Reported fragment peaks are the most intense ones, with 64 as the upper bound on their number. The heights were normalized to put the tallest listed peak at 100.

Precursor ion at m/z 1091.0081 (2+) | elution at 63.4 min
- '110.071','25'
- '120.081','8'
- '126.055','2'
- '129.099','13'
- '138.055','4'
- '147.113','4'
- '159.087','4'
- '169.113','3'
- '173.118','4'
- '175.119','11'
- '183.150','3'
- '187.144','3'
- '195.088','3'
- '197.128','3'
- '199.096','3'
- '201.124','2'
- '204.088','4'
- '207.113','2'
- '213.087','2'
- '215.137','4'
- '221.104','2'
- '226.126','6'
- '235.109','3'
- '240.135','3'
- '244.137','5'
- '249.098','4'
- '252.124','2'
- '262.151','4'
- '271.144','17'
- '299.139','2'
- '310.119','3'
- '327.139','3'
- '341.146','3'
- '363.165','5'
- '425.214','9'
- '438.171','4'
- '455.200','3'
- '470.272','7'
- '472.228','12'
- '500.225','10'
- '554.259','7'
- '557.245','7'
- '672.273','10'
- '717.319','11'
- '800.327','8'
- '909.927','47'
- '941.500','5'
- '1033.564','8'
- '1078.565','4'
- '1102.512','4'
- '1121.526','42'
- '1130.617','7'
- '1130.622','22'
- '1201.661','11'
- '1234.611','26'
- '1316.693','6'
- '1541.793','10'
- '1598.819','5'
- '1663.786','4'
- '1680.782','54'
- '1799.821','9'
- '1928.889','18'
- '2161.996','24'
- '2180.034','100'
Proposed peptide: YAQHGDQFLGSFLYEYSR
Probability correct: 0.99
Alternative assignments: none found
Calculated monoisotopic mass: 2179.9963 Da | Mass error: +2.4 ppm | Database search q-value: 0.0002 | Neutral mass: 2180.002 Da | Order taken from the database: Y1-A2, G10-L13
What each peak is:
175.119	y1 +R
262.151	y2 +S
425.214	y3 +Y
554.259	y4 +E
717.319	y5 +Y
1121.526	y9
1234.611	y10 +L
909.927	y15++
235.109	b2 +YA
363.165	b3 +Q
500.225	b4 +H
557.245	b5 +G
672.273	b6 +D
800.327	b7 +Q
1663.786	y14-H2O
1928.889	y16-H2O
207.113	a2
472.228	a4
438.171	internal QHGD
110.071	H immonium
120.081	F immonium

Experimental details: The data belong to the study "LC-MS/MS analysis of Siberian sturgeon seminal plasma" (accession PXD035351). Organism of origin: Acipenser baerii. Sample conditions: material: seminal plasma; treatment: LH-RH injection. Proteins were cut into peptides with trypsin. Acquisition instrument: Orbitrap Exploris 480.